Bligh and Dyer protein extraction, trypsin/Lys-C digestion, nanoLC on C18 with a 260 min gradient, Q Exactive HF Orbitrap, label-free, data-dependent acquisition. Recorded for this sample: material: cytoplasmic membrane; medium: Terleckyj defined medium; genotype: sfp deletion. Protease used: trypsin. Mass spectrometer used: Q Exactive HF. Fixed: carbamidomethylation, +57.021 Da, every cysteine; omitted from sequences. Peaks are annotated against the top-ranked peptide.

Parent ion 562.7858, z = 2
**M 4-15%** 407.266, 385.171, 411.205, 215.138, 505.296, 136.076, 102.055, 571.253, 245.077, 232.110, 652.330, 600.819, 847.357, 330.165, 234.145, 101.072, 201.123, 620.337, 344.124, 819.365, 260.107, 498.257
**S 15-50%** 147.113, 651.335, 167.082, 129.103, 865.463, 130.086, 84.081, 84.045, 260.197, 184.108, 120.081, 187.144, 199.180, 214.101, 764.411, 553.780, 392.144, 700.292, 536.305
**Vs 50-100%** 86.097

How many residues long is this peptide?
A total of 9 residues.

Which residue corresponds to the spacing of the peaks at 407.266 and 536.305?
The match is glutamate (E): gap 129.039, residue mass 129.043.

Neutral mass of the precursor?
By the relation M = (m/z − 1.00728) × 2, M is 1123.557 Da.

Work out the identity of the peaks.
84.045 (imm. E-H2O), 84.081 (imm. K-NH3), 86.097 (imm. L/I), 101.072 (a1), 102.055 (imm. E), 120.081 (imm. F), 129.103 (y1-H2O), 130.086 (y1-NH3), 147.113 (y1), 187.144 (int. TL-CO), 215.138 (int. TL), 232.110 (a2), 245.077 (int. DE), 260.107 (b2), 260.197 (y2), 330.165 (int. TLD), 344.124 (b3-NH3), 392.144 (int. DEF), 407.266 (y3), 536.305 (y4), 553.780 (p-H2O++), 571.253 (b5-H2O), 651.335 (y5), 700.292 (b6-H2O), 764.411 (y6), 847.357 (b7-H2O), 865.463 (y7)

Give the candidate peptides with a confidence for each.
QMTLDEFLK (confidence 0.99)

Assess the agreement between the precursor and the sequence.
That is an error of -1.2 ppm, since the calculated m/z is 562.7864.